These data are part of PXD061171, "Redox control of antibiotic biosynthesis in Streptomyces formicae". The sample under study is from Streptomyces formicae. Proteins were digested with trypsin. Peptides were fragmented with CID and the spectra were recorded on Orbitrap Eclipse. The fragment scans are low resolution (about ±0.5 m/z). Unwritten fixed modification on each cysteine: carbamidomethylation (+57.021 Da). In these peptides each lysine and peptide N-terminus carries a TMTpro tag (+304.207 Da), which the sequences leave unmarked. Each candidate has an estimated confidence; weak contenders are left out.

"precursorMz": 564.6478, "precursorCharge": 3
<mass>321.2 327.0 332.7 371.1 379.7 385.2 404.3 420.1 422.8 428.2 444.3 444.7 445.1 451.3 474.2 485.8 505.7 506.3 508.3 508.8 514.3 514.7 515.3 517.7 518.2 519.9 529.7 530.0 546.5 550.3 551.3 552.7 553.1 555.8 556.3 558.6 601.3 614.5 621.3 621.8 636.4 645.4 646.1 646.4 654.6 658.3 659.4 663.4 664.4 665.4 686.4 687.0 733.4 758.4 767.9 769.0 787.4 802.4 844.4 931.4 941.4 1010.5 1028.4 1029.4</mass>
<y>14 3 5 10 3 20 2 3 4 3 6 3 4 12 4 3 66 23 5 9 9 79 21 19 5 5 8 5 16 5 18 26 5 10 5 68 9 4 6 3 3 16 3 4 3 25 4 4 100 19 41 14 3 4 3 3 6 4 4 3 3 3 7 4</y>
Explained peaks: 385.2 is y3; 514.3 is y4; 601.3 is y5; 658.3 is y6; 787.4 is y7; 844.4 is y8; 422.8 is y8²⁺; 931.4 is y9; 1028.4 is y10; 514.7 is y10²⁺; 551.3 is b2; 664.4 is b3; 517.7 is b7²⁺; 546.5 is b8²⁺; 1010.5 is y10-H2O; 505.7 is y10-H2O²⁺; 508.8 is b7-H2O²⁺; 645.4 is b10-H2O²⁺; 636.4 is a3; 321.2 is y6-NH3²⁺ or y6-H2O²⁺; 558.6 is parent-H2O³⁺; 659.4 is y6 13C; 665.4 is b3 13C; 1029.4 is y10 13C
Plausible peptides:
#1 FVLPSGEGSEPLR - almost certain, 99%
Modifications: only the fixed ones
Theoretical neutral mass: 1690.9215 Da
Share of listed intensity explained: 65%
Neutral mass: 1690.922 Da
Order taken from the database: F1-V2, P11-R13